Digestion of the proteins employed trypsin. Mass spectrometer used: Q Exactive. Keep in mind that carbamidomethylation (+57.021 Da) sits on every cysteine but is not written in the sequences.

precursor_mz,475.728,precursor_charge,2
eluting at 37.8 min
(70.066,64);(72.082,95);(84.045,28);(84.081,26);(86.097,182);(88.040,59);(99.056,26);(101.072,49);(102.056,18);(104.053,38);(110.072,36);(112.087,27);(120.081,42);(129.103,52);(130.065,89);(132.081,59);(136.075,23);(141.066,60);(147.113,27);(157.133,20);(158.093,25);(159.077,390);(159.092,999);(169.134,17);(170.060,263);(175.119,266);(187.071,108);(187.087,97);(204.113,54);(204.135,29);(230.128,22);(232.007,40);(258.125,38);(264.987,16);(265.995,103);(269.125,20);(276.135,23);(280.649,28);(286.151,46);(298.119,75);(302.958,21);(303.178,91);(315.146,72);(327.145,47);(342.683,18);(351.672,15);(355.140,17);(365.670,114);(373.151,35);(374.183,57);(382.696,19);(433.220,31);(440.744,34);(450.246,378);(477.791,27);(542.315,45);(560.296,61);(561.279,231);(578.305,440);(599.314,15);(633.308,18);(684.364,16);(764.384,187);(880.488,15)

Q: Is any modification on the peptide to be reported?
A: No reportable modification.

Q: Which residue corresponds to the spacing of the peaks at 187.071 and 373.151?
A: The gap comes to 186.080. The residue that fits is tryptophan (W), residue mass 186.079.

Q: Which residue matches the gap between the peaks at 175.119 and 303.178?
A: Spacing 128.059 -> glutamine (Q), residue mass 128.059.

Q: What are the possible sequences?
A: DAWQFQR - almost certain

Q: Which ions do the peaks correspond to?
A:
159.092: imm W
578.305: y4
159.077: a2
450.246: y3
175.119: y1
561.279: y4-17
764.384: y5
187.071: b2
303.178: y2
315.146: internal-WQ
560.296: y4-18
88.040: a1
374.183: y5-17(2+)
101.072: imm Q
286.151: y2-17
120.081: imm F
258.125: internal-AW
373.151: b3
433.220: y3-17
84.045: imm Q-17
112.087: imm R-17
158.093: y1-17
276.135: internal-QF
230.128: internal-AW-28
382.696: y5(2+)
355.140: b3-18

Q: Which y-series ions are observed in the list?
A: y1, y2, y3, y4 and y5.

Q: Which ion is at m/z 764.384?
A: The peak at m/z 764.384 is the ion y5, which here means the last 5 residues (WQFQR), charge 1+.